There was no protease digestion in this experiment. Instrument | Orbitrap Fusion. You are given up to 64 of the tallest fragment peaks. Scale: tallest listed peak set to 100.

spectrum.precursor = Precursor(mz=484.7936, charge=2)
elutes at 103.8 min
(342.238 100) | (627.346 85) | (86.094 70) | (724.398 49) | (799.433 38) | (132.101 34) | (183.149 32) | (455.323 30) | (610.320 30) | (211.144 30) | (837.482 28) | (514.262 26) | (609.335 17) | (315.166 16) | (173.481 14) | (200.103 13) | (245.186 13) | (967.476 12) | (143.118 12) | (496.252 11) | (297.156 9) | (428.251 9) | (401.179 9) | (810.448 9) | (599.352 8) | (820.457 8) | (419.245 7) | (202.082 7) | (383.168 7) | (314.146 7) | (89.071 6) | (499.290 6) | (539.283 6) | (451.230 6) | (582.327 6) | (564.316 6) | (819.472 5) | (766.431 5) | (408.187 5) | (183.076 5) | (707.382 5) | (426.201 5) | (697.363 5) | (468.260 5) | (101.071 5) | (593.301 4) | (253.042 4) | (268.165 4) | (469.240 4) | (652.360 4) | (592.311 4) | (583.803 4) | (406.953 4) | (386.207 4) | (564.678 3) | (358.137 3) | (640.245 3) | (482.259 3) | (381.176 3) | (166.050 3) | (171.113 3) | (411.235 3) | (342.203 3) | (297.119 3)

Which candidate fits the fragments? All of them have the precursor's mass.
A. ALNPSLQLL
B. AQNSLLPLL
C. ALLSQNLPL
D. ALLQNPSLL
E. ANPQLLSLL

B, i.e. AQNSLLPLL.

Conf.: firm, 99%
Explained peaks: y1 (132.101) | y2 (245.186) | y3 (342.238) | y4 (455.323) | b2 (200.103) | b3 (314.146) | b4 (401.179) | b5 (514.262) | b6 (627.346) | b7 (724.398) | b8 (837.482) | b2-NH3 (183.076) | b3-NH3 (297.119) | b4-H2O (383.168) | b5-H2O (496.252) | b6-H2O (609.335) | b6-NH3 (610.320) | b8-H2O (819.472) | b8-NH3 (820.457) | a6 (599.352) | internal LP-CO (183.149) | internal NS (202.082) | internal LP (211.144) | internal NSL-H2O (297.156) | internal NSL (315.166) | internal NSLL (428.251) | L/I immonium (86.094) | Q immonium (101.071)